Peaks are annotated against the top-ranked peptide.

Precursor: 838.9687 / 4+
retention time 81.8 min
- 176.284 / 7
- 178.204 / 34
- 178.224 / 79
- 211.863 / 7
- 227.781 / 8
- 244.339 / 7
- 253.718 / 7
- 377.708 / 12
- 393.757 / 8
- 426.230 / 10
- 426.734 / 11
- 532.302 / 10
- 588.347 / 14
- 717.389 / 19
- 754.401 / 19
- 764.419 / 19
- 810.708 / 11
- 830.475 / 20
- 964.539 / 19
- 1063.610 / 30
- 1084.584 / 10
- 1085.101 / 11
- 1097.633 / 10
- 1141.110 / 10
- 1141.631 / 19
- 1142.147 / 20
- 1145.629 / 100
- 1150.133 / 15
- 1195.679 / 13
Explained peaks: b(6)^2+ at 377.708 | b(7)^2+ at 426.230 | b(9)^2+ at 532.302 | y(5) at 588.347 | y(6) at 717.389 | b(6) at 754.401 | y(7) at 830.475 | b(8) at 964.539 | b(9) at 1063.610 | b(20)^2+ at 1084.584 | y(20)^2+ at 1145.629
Possible sequences:
1. VRLPC[Carbamidomethyl]QPLVPGPELRPSAAELK[GG]LEALTQR, probability 90%
Molecular formula: C147H250N44O43S | Mass error: +0.2 ppm | Explained intensity: 47% | Cleavages seen: 8 of 28 | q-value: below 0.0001 | Protein match: LIM domain-containing protein 1 (LIMD1, Q9UGP4) | Position in protein: 427-455 | Species: Homo sapiens

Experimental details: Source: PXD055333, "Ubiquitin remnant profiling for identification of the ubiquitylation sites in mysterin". This one is from Homo sapiens. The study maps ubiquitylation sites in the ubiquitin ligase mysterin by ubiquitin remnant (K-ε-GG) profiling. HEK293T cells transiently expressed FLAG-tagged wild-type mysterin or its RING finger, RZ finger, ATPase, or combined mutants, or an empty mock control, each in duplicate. Sample conditions: strain: HEK293T; material: cells; genotype: mysterin RING finger mutant (H4014N) overexpression; extract: K-ε-GG ubiquitin remnant peptide enrichment. The peptides result from digestion with trypsin. Measured on Orbitrap Fusion Lumos (HCD).